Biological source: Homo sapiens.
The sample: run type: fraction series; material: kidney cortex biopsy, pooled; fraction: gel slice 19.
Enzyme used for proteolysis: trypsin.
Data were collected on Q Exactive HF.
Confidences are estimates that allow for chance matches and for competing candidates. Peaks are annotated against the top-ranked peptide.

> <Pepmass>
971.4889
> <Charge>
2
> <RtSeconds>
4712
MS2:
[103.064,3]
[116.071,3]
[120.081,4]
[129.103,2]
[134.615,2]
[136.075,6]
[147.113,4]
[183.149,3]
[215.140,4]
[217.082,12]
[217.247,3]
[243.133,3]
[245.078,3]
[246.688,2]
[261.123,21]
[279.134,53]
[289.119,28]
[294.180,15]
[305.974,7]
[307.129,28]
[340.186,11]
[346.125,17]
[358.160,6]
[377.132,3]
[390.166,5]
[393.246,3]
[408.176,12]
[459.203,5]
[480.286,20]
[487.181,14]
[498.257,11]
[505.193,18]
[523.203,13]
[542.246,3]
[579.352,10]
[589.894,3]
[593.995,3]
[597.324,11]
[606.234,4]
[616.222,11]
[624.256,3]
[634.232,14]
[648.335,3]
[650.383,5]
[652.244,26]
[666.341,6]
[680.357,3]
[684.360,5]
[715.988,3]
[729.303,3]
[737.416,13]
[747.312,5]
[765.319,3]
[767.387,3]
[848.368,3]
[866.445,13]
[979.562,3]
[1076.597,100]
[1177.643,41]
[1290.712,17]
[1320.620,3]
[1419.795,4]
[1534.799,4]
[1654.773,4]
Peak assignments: 116.071 is a(1)+, 120.081 is immonium F, 129.103 is y(1)-H2O+, 136.075 is immonium Y, 147.113 is y(1)+, 215.140 is int LT, 217.082 is int TD, 243.133 is int EL, 245.078 is int DE, 279.134 is a(2)+, 289.119 is b(2)-H2O+, 294.180 is y(2)+, 307.129 is b(2)+, 340.186 is int PIE, 346.125 is int TDE, 358.160 is int DEL, 390.166 is b(3)-H2O+, 393.246 is y(3)+, 408.176 is b(3)+, 480.286 is y(4)+, 498.257 is int PIESA, 505.193 is b(4)-H2O+, 523.203 is b(4)+, 579.352 is y(5)+, 597.324 is int PIESAV, 634.232 is b(5)-H2O+, 650.383 is y(6)+, 652.244 is b(5)+, 737.416 is y(7)+, 747.312 is b(6)-H2O+, 765.319 is b(6)+, 848.368 is b(7)-H2O+, 866.445 is y(8)+, 979.562 is y(9)+, 1076.597 is y(10)+, 1177.643 is y(11)+, 1290.712 is y(12)+, 1419.795 is y(13)+, 1534.799 is y(14)+
Interpretation: [Acetyl]-TYTDELTPIESAVSVFK [highly likely, 85%]
Modifications: acetylation on the N-terminus
Chemical formula: C88H136N18O31
Monoisotopic mass: 1940.9619 Da
Matched intensity: 82%
Bonds covered: 15 of 16
From protein: NADH dehydrogenase [ubiquinone] iron-sulfur protein 3, mitochondrial (NDUFS3, O75489)
Protein positions: 145-161
Protein's organism: Homo sapiens
Order taken from the database: T1-Y2